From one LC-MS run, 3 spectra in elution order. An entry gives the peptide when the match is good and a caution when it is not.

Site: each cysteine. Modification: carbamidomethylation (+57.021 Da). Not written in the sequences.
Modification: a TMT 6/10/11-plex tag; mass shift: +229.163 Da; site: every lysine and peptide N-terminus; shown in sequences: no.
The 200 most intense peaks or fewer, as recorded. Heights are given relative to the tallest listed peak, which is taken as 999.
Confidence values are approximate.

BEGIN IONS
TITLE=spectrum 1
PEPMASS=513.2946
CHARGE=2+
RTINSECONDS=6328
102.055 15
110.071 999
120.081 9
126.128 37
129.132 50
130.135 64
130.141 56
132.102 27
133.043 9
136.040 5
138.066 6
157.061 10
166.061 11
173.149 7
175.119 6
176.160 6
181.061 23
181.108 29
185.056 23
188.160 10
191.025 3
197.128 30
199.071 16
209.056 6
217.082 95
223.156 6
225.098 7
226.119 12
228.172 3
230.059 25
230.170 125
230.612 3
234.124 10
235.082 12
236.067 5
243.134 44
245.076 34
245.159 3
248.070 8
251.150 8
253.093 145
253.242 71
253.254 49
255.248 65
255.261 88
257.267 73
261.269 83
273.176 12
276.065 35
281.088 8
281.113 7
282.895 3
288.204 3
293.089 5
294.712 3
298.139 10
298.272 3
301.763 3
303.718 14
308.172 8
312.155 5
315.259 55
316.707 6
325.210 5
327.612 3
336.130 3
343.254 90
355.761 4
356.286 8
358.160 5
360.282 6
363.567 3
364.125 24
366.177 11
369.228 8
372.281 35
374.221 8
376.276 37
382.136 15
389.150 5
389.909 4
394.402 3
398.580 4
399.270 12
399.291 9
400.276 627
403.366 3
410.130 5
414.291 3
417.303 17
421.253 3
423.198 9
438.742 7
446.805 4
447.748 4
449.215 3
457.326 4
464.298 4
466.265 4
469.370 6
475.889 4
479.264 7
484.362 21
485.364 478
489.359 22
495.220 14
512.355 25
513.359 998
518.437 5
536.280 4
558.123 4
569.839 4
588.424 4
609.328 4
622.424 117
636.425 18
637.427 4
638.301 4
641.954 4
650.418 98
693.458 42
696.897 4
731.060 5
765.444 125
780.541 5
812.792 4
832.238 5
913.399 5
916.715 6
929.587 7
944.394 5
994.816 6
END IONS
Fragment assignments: y1 +L 132.102, b1 +L 343.254, b2 +G 400.276, b4 +LH 650.418, b5 +D 765.444, b6^2 +E 447.748, y2-18 243.134, y3-18 358.160, y4-18 495.220, b4-18^2 316.707, b5-18^2 374.221, b6-18^2 438.742, a1 315.259, a2 372.281, a3 485.364, a4 622.424, internal DE-28 217.082, internal LH-28 223.156, internal HD-28 225.098, internal DE 245.076, internal LH 251.150, internal HD 253.093, internal GLH 308.172, internal HDE-18 364.125, internal LHD 366.177, internal HDE 382.136, internal GLHD 423.198, imm E 102.055, imm H 110.071, intact tag 230.170, tag reporter 126.128, tag reporter 129.132, tag reporter 130.135, tag reporter 130.141
Matches:
1) LGLHDEL (about even, 60%)
2) none of these (about even, 40%)

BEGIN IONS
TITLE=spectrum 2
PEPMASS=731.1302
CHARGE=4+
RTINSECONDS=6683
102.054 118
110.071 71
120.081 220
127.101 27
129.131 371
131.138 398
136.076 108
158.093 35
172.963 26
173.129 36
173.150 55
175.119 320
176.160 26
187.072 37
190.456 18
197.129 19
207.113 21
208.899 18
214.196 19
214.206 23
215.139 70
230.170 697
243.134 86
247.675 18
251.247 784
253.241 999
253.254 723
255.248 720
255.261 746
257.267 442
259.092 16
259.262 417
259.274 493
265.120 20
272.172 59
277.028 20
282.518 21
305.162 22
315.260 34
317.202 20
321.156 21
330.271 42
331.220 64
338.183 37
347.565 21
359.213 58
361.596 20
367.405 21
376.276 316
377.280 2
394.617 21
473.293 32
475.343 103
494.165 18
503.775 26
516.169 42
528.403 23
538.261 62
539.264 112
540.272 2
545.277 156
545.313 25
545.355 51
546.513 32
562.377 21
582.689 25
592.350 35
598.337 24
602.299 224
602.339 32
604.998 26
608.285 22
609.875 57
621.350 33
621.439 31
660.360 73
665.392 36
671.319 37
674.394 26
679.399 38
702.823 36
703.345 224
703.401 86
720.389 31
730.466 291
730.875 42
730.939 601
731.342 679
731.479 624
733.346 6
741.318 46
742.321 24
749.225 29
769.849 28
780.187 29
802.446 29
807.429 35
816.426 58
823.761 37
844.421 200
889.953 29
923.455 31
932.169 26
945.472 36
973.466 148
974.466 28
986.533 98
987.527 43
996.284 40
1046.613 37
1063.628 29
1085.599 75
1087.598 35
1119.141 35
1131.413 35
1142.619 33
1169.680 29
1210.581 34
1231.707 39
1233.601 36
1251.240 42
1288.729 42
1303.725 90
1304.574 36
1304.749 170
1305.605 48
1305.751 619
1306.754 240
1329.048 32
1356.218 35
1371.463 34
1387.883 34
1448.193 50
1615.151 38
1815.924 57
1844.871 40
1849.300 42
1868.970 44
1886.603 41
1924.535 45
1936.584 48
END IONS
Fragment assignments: y1 +R 175.119, y2 +R 331.220, y9^2 679.399, b1 +E 359.213, b3 +AD 545.277, b4 +G 602.299, b6 +EL 844.421, b7 +E 973.466, y1-17 158.093, y5-17 671.319, a6 816.426, a7 945.472, imm E 102.054, imm F 120.081, intact tag 230.170, tag reporter 129.131, tag reporter 131.138, b7 M+1 974.466
Matches:
1) EADGELEFSLEDKQLANENRR (highly likely, 90%)
Formula: C118[13C]8H203N33[15N]2O44
Precursor error: -0.5 ppm
Share of listed intensity explained: 20%
Bonds covered: 8 of 20
Protein: ZP domain-containing protein (MGAL_10B052630, A0A8B6FDI6)

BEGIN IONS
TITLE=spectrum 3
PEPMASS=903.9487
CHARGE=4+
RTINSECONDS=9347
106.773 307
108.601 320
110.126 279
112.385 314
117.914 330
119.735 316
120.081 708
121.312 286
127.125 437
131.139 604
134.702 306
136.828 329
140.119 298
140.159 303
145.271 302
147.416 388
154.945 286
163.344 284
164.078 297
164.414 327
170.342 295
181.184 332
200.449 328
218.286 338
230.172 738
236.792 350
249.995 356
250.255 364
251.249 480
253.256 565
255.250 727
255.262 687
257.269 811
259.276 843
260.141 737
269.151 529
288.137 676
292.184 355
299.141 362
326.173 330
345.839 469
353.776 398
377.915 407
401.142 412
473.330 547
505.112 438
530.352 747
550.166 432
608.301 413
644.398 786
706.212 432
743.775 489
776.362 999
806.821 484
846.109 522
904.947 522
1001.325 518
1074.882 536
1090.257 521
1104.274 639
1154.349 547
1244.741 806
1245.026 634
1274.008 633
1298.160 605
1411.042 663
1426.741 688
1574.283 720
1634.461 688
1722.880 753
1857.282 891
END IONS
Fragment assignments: y2 +PK 473.330, y9 1244.741, b5 776.362, imm F 120.081, intact tag 230.172, tag reporter 127.125, tag reporter 131.139
Matches:
1) SNETDECSLEFLEGDNEGIAVISMNRPK (about even, 50%)
2) none of these (about even, 50%)

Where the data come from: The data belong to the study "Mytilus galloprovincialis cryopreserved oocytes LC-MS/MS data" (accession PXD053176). The biological source of the sample is Mytilus galloprovincialis. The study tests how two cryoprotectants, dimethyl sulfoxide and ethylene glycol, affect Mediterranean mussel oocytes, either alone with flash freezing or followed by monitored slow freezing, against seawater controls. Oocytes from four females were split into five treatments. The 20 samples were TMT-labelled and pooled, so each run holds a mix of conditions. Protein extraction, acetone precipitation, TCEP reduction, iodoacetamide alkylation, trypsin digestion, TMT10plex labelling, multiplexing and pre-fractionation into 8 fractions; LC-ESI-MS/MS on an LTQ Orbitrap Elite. Protease: trypsin. Recorded on LTQ Orbitrap Elite.